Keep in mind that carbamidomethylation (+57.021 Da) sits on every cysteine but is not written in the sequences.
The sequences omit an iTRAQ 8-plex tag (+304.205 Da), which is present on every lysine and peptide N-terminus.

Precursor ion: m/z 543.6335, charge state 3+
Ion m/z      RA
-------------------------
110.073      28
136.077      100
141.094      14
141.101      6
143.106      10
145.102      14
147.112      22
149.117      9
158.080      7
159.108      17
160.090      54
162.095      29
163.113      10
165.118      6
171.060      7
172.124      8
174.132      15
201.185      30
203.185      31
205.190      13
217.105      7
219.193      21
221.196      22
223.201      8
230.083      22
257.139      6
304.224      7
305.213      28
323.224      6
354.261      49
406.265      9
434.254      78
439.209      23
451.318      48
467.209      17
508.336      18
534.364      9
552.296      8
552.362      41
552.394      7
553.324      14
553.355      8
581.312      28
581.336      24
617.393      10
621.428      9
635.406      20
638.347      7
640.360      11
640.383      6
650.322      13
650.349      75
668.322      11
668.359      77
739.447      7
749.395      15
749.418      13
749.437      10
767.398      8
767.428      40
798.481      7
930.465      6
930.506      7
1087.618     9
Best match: EFSVYM(ox)TK (99%)
Modified residues: oxidation on M6 | Calculated monoisotopic mass: 1627.8741 Da | Share of listed intensity explained: 44% | Backbone bonds with an ion: 6 of 7 | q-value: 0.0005 | Organism: Mus musculus | Observed mass: 1627.879 Da
Annotation: 136.077: imm Y | 434.254: b1+ | 668.359: b3+ | 650.349: b3-H2O+ | 451.318: y1+ | 552.362: y2+ | 767.428: b4+ | 305.213: intact tag | 635.406: y3-CH4SO+ | 553.324: a2+ | 749.418: b4-H2O+ | 640.360: a3+ | 406.265: a1+ | 534.364: y2-H2O+ | 930.506: b5+

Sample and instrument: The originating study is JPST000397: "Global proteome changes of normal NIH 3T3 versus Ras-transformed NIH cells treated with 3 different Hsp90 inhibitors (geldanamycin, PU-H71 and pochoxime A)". The origin of the sample is Mus musculus. Proteins were cut into peptides with trypsin. The experiment used TripleTOF 5600 as its mass spectrometer.